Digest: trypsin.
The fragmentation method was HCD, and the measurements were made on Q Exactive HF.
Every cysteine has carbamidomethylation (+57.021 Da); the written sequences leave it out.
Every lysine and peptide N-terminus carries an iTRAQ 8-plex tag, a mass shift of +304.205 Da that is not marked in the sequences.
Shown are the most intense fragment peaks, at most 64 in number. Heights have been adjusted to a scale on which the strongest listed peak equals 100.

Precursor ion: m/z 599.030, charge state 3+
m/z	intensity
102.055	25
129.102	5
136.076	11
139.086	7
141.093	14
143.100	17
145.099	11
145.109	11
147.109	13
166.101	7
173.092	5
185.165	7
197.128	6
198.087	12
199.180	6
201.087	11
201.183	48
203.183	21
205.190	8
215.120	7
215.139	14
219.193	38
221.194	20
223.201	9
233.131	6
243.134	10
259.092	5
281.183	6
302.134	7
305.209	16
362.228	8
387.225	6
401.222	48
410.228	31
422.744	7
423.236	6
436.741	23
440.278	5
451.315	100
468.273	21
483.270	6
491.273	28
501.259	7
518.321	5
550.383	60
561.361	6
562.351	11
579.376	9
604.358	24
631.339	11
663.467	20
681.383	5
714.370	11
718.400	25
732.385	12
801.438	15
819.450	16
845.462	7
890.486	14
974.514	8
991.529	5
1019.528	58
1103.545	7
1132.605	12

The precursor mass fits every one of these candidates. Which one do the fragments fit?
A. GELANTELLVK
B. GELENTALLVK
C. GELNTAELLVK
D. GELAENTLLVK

Option C. Matching the b and y ions to the spectrum gives 9 for A, 8 for B, 11 for C and 8 for D.

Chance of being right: 99%
Peak annotations:
| m/z | ion |
|---|---|
| 102.055 | imm. E |
| 302.134 | internal TAE |
| 305.209 | intact tag |
| 362.228 | b1 |
| 451.315 | y1 |
| 491.273 | b2 |
| 550.383 | y2 |
| 604.358 | b3 |
| 663.467 | y3 |
| 718.400 | b4 |
| 801.438 | b5-H2O |
| 819.450 | b5 |
| 890.486 | b6 |
| 991.529 | a7 |
| 1019.528 | b7 |
| 1132.605 | b8 |